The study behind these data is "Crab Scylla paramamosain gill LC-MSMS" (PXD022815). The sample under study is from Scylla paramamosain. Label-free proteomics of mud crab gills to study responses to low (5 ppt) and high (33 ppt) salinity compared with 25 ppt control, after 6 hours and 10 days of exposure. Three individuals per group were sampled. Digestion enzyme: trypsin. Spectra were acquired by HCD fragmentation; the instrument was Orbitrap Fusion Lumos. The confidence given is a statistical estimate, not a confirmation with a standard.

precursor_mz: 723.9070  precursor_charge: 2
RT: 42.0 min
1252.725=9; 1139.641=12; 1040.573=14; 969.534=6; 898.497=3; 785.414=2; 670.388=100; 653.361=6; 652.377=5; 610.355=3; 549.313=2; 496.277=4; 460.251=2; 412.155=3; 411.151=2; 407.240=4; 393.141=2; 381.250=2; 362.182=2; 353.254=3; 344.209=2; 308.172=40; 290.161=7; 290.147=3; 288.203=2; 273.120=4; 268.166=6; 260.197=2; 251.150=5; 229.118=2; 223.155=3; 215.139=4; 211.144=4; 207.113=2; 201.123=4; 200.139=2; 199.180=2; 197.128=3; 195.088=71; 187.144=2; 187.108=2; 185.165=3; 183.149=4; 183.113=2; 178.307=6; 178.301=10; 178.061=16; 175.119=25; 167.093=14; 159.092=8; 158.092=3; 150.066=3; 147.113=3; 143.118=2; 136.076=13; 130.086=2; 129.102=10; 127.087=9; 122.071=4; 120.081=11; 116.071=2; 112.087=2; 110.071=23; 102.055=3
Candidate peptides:
1. GHLVAALDPLGIDR, 99%
Elemental formula: C64H107N19O19; Theoretical neutral mass: 1445.7991 Da; Error: +0.3 ppm; Protein: 2-oxoglutarate dehydrogenase complex component E1 (O3P69_000035, A0AAW0UVU4); Residues: 148-161; Neutral mass: 1445.799 Da; Order not shown by the fragments: G1-H2, P9-L10, G11-I12
Ion assignments: 110.07 = immonium H; 112.09 = immonium R-NH3; 158.09 = y1-NH3; 167.09 = a2; 175.12 = y1; 183.15 = int PL-CO; 195.09 = b2; 201.12 = int LD-CO; 211.14 = int PL; 223.16 = int HL-CO; 229.12 = int LD; 251.15 = int HL; 268.17 = int PLG; 273.12 = y2-NH3; 290.15 = y2; 290.16 = b3-H2O; 308.17 = b3; 381.25 = int PLGI; 407.24 = b4; 460.25 = y4; 496.28 = int PLGID; 549.31 = b6; 652.38 = y6-H2O; 653.36 = y6-NH3; 670.39 = y6; 785.41 = y7; 898.50 = y8; 969.53 = y9; 1040.57 = y10; 1139.64 = y11; 1252.73 = y12